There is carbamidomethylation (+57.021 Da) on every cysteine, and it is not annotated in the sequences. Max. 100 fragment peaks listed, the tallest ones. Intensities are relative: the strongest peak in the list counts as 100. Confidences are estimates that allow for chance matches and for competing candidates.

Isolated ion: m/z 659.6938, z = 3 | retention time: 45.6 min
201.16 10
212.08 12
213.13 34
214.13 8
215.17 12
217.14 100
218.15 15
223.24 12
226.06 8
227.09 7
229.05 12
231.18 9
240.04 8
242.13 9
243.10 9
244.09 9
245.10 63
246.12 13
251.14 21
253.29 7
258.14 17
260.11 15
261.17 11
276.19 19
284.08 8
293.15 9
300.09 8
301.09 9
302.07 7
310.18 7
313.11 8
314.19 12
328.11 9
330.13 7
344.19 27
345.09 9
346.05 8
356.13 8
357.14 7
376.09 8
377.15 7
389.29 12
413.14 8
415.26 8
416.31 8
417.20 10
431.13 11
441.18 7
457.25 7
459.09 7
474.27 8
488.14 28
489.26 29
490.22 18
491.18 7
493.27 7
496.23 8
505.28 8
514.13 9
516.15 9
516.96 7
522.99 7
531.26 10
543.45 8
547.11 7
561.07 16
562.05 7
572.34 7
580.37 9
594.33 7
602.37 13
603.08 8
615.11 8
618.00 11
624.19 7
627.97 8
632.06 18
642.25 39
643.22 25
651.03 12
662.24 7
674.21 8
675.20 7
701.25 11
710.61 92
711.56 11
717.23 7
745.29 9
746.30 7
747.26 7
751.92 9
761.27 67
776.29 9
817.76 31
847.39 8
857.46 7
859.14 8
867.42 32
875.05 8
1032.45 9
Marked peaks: no ion series assigned
Peptide: no confident match
Precursor neutral mass: 1976.060 Da

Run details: Source organism: Bacillus subtilis subsp. subtilis NCIB 3610 = ATCC 6051 = DSM 10. The sample: strain: NCIB 3610; material: pellicle biofilm cells; time: 28 h. Protease: trypsin. The fragmentation method was HCD. Fragments were measured at unit resolution, so match them within 0.5 m/z.